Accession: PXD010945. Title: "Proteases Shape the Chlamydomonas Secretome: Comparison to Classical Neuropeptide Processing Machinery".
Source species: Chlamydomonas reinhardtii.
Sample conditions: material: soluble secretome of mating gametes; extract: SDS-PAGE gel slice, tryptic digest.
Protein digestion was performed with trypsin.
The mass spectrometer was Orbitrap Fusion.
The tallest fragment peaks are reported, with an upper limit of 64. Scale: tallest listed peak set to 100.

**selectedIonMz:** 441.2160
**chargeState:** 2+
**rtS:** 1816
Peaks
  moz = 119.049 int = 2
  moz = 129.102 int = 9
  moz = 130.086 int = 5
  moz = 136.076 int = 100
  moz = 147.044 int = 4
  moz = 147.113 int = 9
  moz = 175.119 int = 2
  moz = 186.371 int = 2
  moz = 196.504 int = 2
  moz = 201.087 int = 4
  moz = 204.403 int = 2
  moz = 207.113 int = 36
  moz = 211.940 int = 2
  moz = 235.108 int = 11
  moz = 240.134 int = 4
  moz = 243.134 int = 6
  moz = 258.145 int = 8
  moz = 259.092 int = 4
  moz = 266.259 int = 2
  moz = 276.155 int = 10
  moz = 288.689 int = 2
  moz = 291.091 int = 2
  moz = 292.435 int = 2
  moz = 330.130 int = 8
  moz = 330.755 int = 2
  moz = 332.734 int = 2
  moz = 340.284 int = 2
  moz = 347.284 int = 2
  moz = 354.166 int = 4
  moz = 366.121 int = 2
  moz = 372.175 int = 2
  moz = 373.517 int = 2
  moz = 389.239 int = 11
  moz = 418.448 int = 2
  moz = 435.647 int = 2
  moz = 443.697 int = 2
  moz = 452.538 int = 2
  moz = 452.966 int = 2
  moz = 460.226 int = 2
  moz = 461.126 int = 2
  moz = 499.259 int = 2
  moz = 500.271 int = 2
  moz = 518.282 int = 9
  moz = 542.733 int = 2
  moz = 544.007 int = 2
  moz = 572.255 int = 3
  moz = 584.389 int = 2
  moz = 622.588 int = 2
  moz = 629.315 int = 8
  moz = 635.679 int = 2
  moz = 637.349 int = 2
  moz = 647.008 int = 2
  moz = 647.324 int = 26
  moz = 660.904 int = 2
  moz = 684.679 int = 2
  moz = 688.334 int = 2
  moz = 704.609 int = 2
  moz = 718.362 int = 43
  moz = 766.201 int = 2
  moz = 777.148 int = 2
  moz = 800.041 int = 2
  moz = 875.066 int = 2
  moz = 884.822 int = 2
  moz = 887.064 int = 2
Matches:
  YAEELEK 99%
Formula: C39H60N8O15 | Monoisotopic mass: 880.4178 Da | Error: -0.4 ppm | Share of listed intensity explained: 78% | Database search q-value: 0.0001 | Protein's organism: Chlamydomonas reinhardtii | Measured neutral mass: 880.417 Da
Fragment assignments:
| m/z | ion |
|---|---|
| 129.102 | y1-H2O |
| 130.086 | y1-NH3 |
| 136.076 | Y immonium |
| 147.113 | y1 |
| 201.087 | int AE |
| 207.113 | a2 |
| 235.108 | b2 |
| 243.134 | int EL |
| 258.145 | y2-H2O |
| 259.092 | int EE |
| 276.155 | y2 |
| 330.130 | int AEE |
| 354.166 | int EEL-H2O |
| 372.175 | int EEL |
| 389.239 | y3 |
| 500.271 | y4-H2O |
| 518.282 | y4 |
| 629.315 | y5-H2O |
| 647.324 | y5 |
| 718.362 | y6 |